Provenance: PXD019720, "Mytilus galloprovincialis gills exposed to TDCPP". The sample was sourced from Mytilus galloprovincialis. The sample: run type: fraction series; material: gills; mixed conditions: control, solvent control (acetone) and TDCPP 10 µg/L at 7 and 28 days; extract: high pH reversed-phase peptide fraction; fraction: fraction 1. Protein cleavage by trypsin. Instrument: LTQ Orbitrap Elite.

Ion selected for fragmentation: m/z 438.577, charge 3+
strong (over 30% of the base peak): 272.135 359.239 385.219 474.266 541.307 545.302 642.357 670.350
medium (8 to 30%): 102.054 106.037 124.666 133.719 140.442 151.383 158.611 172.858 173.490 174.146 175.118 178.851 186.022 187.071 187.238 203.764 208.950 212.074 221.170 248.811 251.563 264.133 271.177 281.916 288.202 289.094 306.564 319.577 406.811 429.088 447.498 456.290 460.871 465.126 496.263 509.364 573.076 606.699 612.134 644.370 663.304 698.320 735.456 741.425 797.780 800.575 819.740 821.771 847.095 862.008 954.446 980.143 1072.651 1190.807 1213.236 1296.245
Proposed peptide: RDIVGEVADAIR
Chance of being right: 99%
Modified residues: none
Theoretical neutral mass: 1312.7099 Da
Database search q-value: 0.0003
Taxon: Mytilus galloprovincialis
Precursor neutral mass: 1312.709 Da
Annotation:
  102.054 E immonium
  175.118 y1
  271.177 y2-NH3
  272.135 b2
  288.202 y2
  359.239 y3
  385.219 b3
  474.266 y4
  541.307 b5
  545.302 y5
  642.357 a6
  644.370 y6
  670.350 b6